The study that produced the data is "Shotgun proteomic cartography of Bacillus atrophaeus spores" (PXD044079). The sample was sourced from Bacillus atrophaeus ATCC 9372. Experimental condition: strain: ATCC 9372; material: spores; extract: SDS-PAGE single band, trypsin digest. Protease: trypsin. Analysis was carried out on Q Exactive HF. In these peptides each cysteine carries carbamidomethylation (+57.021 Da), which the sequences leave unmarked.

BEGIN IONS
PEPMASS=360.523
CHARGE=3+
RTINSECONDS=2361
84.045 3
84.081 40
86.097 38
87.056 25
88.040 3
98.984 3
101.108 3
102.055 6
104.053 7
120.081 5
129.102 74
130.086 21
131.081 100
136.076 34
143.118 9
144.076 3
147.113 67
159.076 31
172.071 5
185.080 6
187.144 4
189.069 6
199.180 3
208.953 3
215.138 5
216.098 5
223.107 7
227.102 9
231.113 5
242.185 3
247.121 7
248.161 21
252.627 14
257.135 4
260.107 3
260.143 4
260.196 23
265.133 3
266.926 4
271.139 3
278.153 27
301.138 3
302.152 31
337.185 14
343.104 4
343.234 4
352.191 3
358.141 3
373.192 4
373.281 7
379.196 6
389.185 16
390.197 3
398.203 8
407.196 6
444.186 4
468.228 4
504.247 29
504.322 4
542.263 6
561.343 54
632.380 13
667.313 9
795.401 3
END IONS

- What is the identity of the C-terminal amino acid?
  Lysine (K).

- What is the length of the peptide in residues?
  9 residues in total.

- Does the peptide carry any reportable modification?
  None to report.

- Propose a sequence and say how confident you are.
  NGIKYPEMK
Reliability: very strong, 99%

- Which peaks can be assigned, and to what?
  imm. E-H2O	84.045
imm. K-NH3	84.081
imm. L/I	86.097
a1	87.056
imm. K	101.108
imm. E	102.055
imm. M	104.053
y1-H2O	129.102
y1-NH3	130.086
imm. Y	136.076
a2	144.076
y1	147.113
b2	172.071
y4 2+	252.627
y2-H2O	260.143
y2	278.153
b6 2+	337.185
int(PEM)	358.141
y3-H2O	389.185
y6 2+	398.203
y3	407.196
y4	504.247
y5	667.313
y6	795.401
Looks chimeric with: SAGMIIK, charge 2, m/z 360.21; its peaks: b2 159.076, b3 216.098, y2 260.196, y3 373.281, y4 504.322, y5 561.343, y6 632.380